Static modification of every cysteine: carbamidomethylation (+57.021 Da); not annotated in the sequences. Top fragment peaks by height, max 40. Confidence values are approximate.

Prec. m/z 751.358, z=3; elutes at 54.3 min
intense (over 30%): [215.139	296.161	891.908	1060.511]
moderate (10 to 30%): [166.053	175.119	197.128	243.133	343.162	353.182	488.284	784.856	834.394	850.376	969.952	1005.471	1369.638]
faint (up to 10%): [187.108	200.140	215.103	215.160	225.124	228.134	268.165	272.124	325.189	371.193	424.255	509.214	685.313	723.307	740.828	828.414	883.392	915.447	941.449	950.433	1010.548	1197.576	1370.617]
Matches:
  EIAGVDVAQGDHPISCDEAIR [very high, 99%]
PTMs: only the fixed ones; Molecular formula: C93H150N28O35S; Bond coverage: 12 of 20; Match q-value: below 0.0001; Organism: Paracoccus denitrificans; Measured neutral mass: 2251.052 Da; Order taken from the database: E1-I2, A8-Q9, G10-D11, P13-I14, S15-D17, E18-I20
Peak assignments: 175.119 y1 | 187.108 int VD-CO | 215.103 int VD | 215.139 a2 | 225.124 b2-H2O | 228.134 int AGV | 243.133 b2 | 272.124 int GVD | 296.161 b3-H2O | 343.162 int AGVD | 353.182 b4-H2O | 371.193 b4 | 488.284 y4 | 685.313 y12++ | 740.828 y13-NH3++ | 784.856 y14++ | 834.394 y15++ | 850.376 y7 | 883.392 y16-NH3++ | 891.908 y16++ | 941.449 y17++ | 969.952 y18++ | 1005.471 y19++ | 1060.511 y9 | 1197.576 y10

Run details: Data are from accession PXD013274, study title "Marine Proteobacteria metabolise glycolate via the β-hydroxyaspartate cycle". Biological source: Paracoccus denitrificans PD1222. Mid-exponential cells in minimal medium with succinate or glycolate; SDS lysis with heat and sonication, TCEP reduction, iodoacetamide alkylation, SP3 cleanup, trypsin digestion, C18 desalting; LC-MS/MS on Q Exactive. Experimental condition: strain: PD1222; material: cells; time: mid-exponential phase; extract: SDS lysate, tryptic peptides (SP3). The protease used was trypsin. The instrument in this experiment was Q Exactive.